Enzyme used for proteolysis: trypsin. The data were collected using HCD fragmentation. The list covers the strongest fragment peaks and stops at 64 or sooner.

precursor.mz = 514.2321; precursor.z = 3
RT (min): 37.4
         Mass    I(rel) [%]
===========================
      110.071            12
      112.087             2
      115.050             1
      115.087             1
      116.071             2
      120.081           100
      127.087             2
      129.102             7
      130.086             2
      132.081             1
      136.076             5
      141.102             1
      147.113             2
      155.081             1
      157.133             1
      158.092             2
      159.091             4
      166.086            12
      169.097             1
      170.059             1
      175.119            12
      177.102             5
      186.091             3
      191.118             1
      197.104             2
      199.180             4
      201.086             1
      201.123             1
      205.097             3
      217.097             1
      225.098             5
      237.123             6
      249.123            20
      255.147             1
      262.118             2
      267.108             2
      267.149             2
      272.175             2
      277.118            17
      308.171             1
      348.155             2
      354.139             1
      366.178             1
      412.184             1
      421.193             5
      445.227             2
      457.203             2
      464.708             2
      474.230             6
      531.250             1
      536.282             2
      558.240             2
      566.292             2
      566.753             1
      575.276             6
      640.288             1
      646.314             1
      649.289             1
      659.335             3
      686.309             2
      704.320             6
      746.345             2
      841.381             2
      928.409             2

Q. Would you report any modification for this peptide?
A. No, none.

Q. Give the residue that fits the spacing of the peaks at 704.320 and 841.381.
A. Peak-to-peak difference 137.061; matches histidine (H), residue mass 137.059.

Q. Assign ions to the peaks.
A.
120.081  Imm-F
110.071  Imm-H
175.119  y1
704.320  y6
575.276  y5
474.230  y4
421.193  y7^2
177.102  internal GF-CO
225.098  internal SH
205.097  internal GF
262.118  b3
928.409  y8
841.381  y7
158.092  y1-NH3
686.309  y6-H2O
267.108  internal HE
197.104  internal SH-CO
464.708  y8^2
457.203  y4-NH3
558.240  y10-NH3^2
112.087  Imm-R-NH3
566.753  y10^2
354.139  internal SHE
640.288  y11^2
412.184  y7-H2O^2
115.050  b2

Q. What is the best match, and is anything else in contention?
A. GGFFGFSHETPSDR
How sure: 99%

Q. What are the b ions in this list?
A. b2 and b3.

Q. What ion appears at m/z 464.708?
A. The ion y8^2 gives the peak at m/z 464.708; it corresponds to the last 8 residues (SHETPSDR), charge 2+.